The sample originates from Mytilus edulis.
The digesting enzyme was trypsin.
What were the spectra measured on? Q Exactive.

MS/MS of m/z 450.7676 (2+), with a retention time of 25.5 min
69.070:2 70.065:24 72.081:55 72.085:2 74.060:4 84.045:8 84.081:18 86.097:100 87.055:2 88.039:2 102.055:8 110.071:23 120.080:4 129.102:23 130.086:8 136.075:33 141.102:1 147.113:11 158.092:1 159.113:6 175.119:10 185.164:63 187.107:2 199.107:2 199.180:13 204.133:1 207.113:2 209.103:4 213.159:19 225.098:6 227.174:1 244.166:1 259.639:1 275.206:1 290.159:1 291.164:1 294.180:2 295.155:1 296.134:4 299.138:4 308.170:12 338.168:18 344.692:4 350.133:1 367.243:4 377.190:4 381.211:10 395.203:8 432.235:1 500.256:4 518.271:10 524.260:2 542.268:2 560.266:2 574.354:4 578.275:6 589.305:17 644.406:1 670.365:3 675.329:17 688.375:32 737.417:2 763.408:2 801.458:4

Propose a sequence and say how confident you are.
1) VIVAHSFK (99%)

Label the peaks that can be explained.
72.081 [V immonium], 84.081 [K-NH3 immonium], 86.097 [L/I immonium], 110.071 [H immonium], 120.080 [F immonium], 129.102 [y1-H2O], 130.086 [y1-NH3], 147.113 [y1], 185.164 [a2], 209.103 [int AH], 213.159 [b2], 225.098 [int HS], 259.639 [y4 2+], 294.180 [y2], 295.155 [y5 2+], 296.134 [int AHS], 308.170 [int VAH], 344.692 [y6 2+], 381.211 [y3], 395.203 [int VAHS], 500.256 [y4-H2O], 518.271 [y4], 589.305 [y5], 670.365 [y6-H2O], 688.375 [y6], 801.458 [y7]

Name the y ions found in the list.
y1, y2, y3, y4, y5, y6 and y7.